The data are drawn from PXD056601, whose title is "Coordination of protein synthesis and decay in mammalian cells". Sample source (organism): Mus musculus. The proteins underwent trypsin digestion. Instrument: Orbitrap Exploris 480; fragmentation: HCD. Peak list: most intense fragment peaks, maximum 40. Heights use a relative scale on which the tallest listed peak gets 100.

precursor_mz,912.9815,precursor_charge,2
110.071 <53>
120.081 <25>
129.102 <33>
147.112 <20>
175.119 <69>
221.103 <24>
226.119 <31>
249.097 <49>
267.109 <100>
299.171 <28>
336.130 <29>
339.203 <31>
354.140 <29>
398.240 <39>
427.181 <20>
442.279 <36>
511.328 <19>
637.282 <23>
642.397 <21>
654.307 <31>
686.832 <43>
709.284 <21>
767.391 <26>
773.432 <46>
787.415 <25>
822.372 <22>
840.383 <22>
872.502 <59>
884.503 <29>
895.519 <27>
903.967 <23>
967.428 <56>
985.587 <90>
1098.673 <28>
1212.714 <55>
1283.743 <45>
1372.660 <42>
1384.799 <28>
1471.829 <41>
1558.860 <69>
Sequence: EHSSTANIIVMSLPVAR (99%)
Chemical formula: C78H133N23O25S; Calculated mass: 1823.9564 Da; Mass error: -4.3 ppm; Matched intensity: 62%; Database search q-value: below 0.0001; From protein: Solute carrier family 12 member 2 (Slc12a2, P55012); Location: 1151-1167; Organism: Mus musculus
Fragment ions: 267.109: b2, 985.587: y9, 175.119: y1, 1558.860: y15, 872.502: y8, 1212.714: y11, 110.071: imm H, 249.097: b2-H2O, 773.432: y7, 1283.743: y12, 1471.829: y14, 442.279: y4, 336.130: b3-H2O, 354.140: b3, 1098.673: y10, 1384.799: y13, 299.171: internal ANI, 840.383: b8, 822.372: b8-H2O, 642.397: y6, 709.284: b7-H2O